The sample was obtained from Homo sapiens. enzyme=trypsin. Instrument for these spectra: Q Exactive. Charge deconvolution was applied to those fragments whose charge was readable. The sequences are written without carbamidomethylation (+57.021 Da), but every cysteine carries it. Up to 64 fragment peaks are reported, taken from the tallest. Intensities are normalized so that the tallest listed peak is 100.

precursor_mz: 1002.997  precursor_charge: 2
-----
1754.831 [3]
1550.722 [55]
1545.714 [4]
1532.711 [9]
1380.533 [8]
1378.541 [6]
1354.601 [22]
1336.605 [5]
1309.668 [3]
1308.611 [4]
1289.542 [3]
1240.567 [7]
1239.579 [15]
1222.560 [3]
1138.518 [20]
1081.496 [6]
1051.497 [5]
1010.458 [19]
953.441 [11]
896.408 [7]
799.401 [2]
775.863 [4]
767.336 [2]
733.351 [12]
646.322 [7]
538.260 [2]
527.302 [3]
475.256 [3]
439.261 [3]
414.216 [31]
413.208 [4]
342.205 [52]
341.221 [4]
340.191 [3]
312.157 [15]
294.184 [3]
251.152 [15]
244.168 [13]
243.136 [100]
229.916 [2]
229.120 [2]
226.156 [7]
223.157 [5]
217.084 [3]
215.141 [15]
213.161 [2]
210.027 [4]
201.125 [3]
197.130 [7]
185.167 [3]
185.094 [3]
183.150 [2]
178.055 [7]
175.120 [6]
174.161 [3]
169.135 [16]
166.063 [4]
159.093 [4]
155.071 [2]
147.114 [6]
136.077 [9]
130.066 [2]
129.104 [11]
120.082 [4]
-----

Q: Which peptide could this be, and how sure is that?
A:
- IEVLPVDTGAGGYSGNSGSPK | 0.99

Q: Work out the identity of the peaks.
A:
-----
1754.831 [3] n/a
1550.722 [55] y17
1545.714 [4] n/a
1532.711 [9] y17-H2O
1380.533 [8] n/a
1378.541 [6] n/a
1354.601 [22] y15
1336.605 [5] y15-H2O
1309.668 [3] n/a
1308.611 [4] n/a
1289.542 [3] n/a
1240.567 [7] n/a
1239.579 [15] y14
1222.560 [3] y14-NH3
1138.518 [20] y13
1081.496 [6] y12
1051.497 [5] n/a
1010.458 [19] y11
953.441 [11] y10
896.408 [7] y9
799.401 [2] n/a
775.863 [4] y17^2
767.336 [2] n/a
733.351 [12] y8
646.322 [7] y7
538.260 [2] n/a
527.302 [3] n/a
475.256 [3] y5
439.261 [3] int. EVLP
414.216 [31] n/a
413.208 [4] int. PVDT
342.205 [52] b3
341.221 [4] n/a
340.191 [3] n/a
312.157 [15] int. PVD
294.184 [3] n/a
251.152 [15] n/a
244.168 [13] y2
243.136 [100] b2
229.916 [2] n/a
229.120 [2] int. EV
226.156 [7] y2-H2O
223.157 [5] n/a
217.084 [3] int. DT
215.141 [15] a2
213.161 [2] int. VL
210.027 [4] n/a
201.125 [3] int. EV-CO
197.130 [7] int. PV
185.167 [3] int. VL-CO
185.094 [3] int. SP
183.150 [2] n/a
178.055 [7] n/a
175.120 [6] n/a
174.161 [3] n/a
169.135 [16] int. PV-CO
166.063 [4] n/a
159.093 [4] n/a
155.071 [2] n/a
147.114 [6] y1
136.077 [9] imm Y
130.066 [2] n/a
129.104 [11] y1-H2O
120.082 [4] n/a
-----